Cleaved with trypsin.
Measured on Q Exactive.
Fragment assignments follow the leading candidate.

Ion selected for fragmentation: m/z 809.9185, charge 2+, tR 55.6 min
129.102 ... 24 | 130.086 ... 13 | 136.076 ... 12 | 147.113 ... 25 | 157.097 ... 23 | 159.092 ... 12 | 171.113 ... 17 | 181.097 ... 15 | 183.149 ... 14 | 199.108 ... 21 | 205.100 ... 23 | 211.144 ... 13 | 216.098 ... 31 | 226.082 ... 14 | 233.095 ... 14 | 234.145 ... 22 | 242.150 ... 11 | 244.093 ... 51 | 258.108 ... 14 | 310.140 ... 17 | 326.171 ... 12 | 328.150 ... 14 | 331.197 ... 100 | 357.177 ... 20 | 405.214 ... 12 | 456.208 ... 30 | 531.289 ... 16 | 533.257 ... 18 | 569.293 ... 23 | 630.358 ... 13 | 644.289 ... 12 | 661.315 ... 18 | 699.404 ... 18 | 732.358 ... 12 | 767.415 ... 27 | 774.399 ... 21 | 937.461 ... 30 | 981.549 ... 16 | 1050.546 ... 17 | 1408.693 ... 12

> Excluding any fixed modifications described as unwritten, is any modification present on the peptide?
No, nothing to report.

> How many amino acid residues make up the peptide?
Length: 14 residues.

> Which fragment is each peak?
y(1) +K at 147.113; y(2) +S at 234.145; y(3) +P at 331.197; y(5) +SD at 533.257; y(6) +Q at 661.315; y(7) +I at 774.399; y(8) +Y at 937.461; y(9) +L at 1050.546; y(12) +TEQ at 1408.693; b(2) +IP at 211.144; b(5) +TEQ at 569.293; y(1)-H2O at 129.102; y(1)-NH3 at 130.086; y(6)-NH3 at 644.289; a(2) at 183.149; internal PT-CO at 171.113; internal PT-H2O at 181.097; internal PT at 199.108; internal QS at 216.098; internal QL at 242.150; internal EQ at 258.108; internal PTE-H2O at 310.140; internal PTE at 328.150; internal QLY at 405.214; internal PTEQ at 456.208; internal PTEQLY at 732.358; immonium Y at 136.076

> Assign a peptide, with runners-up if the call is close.
IPTEQLYIQSDPSK (almost certain)